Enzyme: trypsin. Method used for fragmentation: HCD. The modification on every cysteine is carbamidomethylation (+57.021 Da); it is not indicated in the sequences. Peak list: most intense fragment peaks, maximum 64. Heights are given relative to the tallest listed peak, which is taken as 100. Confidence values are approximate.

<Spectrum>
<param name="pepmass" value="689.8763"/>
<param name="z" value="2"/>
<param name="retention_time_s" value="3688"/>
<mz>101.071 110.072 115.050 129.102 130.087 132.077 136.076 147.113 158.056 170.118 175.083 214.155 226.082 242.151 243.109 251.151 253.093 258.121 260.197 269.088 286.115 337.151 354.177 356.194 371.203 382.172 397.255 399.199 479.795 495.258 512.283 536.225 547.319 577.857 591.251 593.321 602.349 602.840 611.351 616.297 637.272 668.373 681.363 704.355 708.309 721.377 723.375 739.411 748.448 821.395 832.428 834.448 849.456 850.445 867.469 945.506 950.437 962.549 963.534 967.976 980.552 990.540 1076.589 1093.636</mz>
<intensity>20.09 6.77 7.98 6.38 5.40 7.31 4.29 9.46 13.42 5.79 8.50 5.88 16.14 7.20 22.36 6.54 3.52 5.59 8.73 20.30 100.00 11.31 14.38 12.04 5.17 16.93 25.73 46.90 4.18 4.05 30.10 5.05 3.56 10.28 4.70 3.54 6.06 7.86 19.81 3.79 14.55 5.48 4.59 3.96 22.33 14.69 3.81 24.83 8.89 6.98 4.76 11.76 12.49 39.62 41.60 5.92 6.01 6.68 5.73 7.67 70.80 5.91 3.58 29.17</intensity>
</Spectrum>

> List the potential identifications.
[Carbamyl]-NQLLQQVDHLK
Confidence: 99%

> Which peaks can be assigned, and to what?
101.07 is immonium Q | 110.07 is immonium H | 129.10 is y1-H2O+ | 130.09 is y1-NH3+ | 147.11 is y1+ | 158.06 is b1+ | 214.16 is int QL-CO | 242.15 is int QL | 251.15 is int HL | 253.09 is int DH | 258.12 is a2+ | 260.20 is y2+ | 269.09 is b2-NH3+ | 286.12 is b2+ | 356.19 is int QQV | 371.20 is a3+ | 382.17 is b3-NH3+ | 397.26 is y3+ | 399.20 is b3+ | 495.26 is b4-NH3+ | 512.28 is b4+ | 547.32 is y9++ | 602.35 is y10-H2O++ | 602.84 is y10-NH3++ | 611.35 is y5+ | 681.36 is parent-NH3++ | 739.41 is y6+ | 849.46 is b7-H2O+ | 850.45 is b7-NH3+ | 867.47 is b7+ | 962.55 is y8-H2O+ | 963.53 is y8-NH3+ | 980.55 is y8+ | 1093.64 is y9+